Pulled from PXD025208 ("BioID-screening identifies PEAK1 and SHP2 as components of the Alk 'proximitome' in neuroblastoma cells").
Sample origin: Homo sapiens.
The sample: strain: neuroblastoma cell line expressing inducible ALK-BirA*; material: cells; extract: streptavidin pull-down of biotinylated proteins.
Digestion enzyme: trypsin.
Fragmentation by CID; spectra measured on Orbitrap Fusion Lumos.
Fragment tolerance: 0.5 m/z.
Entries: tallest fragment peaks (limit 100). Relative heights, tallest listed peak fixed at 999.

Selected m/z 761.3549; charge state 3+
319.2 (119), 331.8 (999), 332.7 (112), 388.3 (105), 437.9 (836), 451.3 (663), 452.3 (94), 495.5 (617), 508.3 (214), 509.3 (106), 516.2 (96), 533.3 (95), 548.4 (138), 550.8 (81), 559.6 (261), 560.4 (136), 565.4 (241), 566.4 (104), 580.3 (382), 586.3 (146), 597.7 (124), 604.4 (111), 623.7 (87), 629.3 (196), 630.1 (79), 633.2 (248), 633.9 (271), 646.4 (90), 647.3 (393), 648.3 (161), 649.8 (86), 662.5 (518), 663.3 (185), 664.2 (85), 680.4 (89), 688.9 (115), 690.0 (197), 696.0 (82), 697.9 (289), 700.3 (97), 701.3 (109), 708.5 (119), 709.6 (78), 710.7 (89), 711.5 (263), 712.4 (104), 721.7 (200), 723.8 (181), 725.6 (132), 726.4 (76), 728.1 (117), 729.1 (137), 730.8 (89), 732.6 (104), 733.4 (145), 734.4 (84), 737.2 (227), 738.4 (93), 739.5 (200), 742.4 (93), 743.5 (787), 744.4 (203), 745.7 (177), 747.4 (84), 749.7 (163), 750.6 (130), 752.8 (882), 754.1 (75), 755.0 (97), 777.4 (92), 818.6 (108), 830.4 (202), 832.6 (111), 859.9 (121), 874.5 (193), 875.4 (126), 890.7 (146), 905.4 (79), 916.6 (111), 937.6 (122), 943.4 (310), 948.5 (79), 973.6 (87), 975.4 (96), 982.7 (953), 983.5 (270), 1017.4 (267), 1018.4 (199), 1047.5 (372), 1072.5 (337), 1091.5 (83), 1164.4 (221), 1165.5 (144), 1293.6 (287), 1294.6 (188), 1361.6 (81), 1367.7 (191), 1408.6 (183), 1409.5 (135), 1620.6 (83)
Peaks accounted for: y1 +K(tmtpro) at 451.3; y2 +G at 508.3; y3 +G at 565.4; y4 +P at 662.5; y4^2+ at 331.8; y5 +D at 777.4; y6 +P at 874.5; y6^2+ at 437.9; y7^2+ +D at 495.5; y10^2+ +LFE at 690.0; y11^2+ +Q at 754.1; y12^2+ +E at 818.6; y14^2+ +GS at 890.7; y16^2+ +PS at 982.7; y17^2+ +E at 1047.5; b2 +(ac)-M(ox)E at 319.2; b9 at 1017.4; b10 +F at 1164.4; b11 +E at 1293.6; b12 +D at 1408.6; b14 +PD at 1620.6; b17^2+ +PGG at 916.6; y3-NH3 at 548.4; b6-H2O at 629.3; b11^2+ or b6 at 647.3; y1 iso1 at 452.3; y3 iso1 at 566.4; y4 iso1 at 663.3; y6 iso1 at 875.4; b9 iso1 at 1018.4; b10 iso1 at 1165.5; b11 iso1 at 1294.6; b12 iso1 at 1409.5
Proposed peptides:
  (ac)-M(ox)EPSGSEQLFEDPDPGGK(tmtpro) | 99%
Mods: acetylation on the N-terminus, oxidation on M1 and a TMTpro tag on K18; Formula: C91[13C]7H149N21[15N]2O37S; Calculated monoisotopic mass: 2281.0381 Da; Mass error: +2.1 ppm; Species: Homo sapiens; Order not fixed by the main ion series: P3-S4, G5-S6